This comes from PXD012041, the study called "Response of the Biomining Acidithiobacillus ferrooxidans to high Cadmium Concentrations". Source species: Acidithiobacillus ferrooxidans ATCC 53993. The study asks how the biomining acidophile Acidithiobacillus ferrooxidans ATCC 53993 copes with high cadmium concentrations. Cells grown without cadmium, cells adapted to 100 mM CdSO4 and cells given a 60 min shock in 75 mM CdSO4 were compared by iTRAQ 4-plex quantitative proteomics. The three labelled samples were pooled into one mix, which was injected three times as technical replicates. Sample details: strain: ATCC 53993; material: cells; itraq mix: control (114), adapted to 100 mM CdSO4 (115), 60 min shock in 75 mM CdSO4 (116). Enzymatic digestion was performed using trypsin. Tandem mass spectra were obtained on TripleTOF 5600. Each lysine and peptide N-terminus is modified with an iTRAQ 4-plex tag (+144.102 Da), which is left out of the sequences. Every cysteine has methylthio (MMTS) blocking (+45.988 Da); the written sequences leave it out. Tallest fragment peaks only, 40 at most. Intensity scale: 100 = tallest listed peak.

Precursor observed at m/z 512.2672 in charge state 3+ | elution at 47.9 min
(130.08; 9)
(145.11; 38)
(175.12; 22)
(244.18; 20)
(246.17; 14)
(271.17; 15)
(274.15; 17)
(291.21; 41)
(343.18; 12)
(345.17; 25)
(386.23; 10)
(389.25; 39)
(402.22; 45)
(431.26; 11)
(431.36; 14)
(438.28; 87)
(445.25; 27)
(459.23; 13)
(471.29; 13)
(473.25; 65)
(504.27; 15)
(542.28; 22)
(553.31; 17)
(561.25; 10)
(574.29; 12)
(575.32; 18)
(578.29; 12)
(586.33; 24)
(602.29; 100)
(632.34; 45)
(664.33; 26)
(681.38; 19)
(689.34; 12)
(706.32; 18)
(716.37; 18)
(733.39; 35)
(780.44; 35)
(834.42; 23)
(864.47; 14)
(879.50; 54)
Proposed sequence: EAGAEVTTGADTIR
Conf.: firm, 99%
Precursor error: +2.7 ppm | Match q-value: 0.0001 | Observed mass: 1533.780 Da | Stretches of unproven order: A2-G3, V6-T7, A10-D11, T12-I13
Fragment ions: 145.11 [tag ion] | 175.12 [y1] | 274.15 [b1] | 389.25 [y3] | 402.22 [b3] | 445.25 [a4] | 473.25 [b4] | 575.32 [y5] | 602.29 [b5] | 632.34 [y6] | 716.37 [y7-NH3] | 733.39 [y7]